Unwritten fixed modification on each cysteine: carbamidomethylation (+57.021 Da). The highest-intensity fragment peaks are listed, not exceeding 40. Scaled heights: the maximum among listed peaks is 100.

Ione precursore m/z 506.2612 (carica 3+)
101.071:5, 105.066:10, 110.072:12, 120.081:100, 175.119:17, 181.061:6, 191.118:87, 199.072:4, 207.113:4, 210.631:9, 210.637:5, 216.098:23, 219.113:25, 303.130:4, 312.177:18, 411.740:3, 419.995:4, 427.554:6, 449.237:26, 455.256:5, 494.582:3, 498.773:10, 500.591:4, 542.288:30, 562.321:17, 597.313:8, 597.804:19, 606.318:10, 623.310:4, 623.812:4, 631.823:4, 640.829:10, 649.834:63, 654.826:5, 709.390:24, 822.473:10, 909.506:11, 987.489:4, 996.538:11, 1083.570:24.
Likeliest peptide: AFSQSSSLFLHHR
Est. probability: 99%
PTMs: none
Theoretical neutral mass: 1515.7583 Da
Mass error: +2.3 ppm
Share of listed intensity explained: 88%
Backbone bonds with an ion: 11 of 12
Taxon: Homo sapiens
Observed mass: 1515.762 Da
Identified fragments: y1 (175.12), y2 (312.18), y3 (449.24), y4 (562.32), y5 (709.39), y6 (822.47), y6(2+) (411.74), y7 (909.51), y7(2+) (455.26), y8 (996.54), y8(2+) (498.77), y9 (1083.57), y9(2+) (542.29), y10(2+) (606.32), y11(2+) (649.83), b2 (219.11), y10-H2O(2+) (597.31), y10-NH3(2+) (597.80), y11-H2O(2+) (640.83), a2 (191.12), int. SQ (216.10), int. SQS (303.13), imm Q (101.07), imm H (110.07), imm F (120.08)

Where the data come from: Derived from Homo sapiens. The peptides result from digestion with trypsin. Fragmented using HCD.